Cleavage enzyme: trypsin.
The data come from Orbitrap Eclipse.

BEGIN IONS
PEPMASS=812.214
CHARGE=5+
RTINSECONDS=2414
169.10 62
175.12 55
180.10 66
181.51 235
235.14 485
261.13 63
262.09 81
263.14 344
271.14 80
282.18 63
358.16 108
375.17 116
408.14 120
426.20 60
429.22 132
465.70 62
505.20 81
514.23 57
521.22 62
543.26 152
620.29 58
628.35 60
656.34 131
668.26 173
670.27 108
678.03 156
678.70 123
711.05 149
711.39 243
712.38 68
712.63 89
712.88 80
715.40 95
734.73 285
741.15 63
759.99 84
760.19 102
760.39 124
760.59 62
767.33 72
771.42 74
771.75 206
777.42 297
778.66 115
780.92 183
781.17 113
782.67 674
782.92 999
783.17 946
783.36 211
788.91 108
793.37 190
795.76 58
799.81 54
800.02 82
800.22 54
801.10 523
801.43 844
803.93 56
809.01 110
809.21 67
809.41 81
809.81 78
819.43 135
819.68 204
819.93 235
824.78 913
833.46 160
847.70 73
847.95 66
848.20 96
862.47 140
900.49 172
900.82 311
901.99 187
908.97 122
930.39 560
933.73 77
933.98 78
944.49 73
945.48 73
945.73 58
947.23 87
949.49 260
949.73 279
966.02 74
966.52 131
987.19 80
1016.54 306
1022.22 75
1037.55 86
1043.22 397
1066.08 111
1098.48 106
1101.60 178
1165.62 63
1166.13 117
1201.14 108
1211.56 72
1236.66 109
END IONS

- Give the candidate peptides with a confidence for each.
  YVYDELM[Oxidation]PAIM[Oxidation]NLAAQAVTQHVHGSGALLQQTGSVRR
How sure: 99%
Not ruled out: -

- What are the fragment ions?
  y1 +R 175.12
y14++ 715.40
y16++ +VH 833.46
y17++ +H 901.99
y18++ +Q 966.02
y19++ +T 1016.54
y19+++ 678.03
y20++ +V 1066.08
y20+++ 711.05
y21++ +A 1101.60
y21+++ 734.73
y22++ +Q 1165.62
y22+++ 777.42
y23++ +A 1201.14
y23+++ 801.10
y24++ +A 1236.66
y24+++ 824.78
y25+++ +L 862.47
y26+++ +N 900.49
y27+++ +M[Oxidation] 949.49
y28+++ +I 987.19
y30+++ +PA 1043.22
b2 +YV 263.14
b3 +Y 426.20
b5 +DE 670.27
b6 +L 783.36
b7 +M[Oxidation] 930.39
b9 +PA 1098.48
b10 +I 1211.56
a2 235.14
int(AAQ) 271.14
int(PAI) 282.18
int(DEL) 358.16
int(IM[Oxidation]N) 375.17
int(YDE) 408.14
int(LM[Oxidation]PA) 429.22
int(DELM[Oxidation]) 505.20
int(YDEL) 521.22
int(PAIM[Oxidation]N) 543.26
int(PAIM[Oxidation]NL) 656.34
y20+++ isotope 711.39
y23+++ isotope 801.43
y26+++ isotope 900.82
y18++ isotope 966.52
y22++ isotope 1166.13

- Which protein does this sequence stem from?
  Flagellar associated protein (CHLRE_14g614850v5, A0A2K3CXH6), residues 1859 to 1895.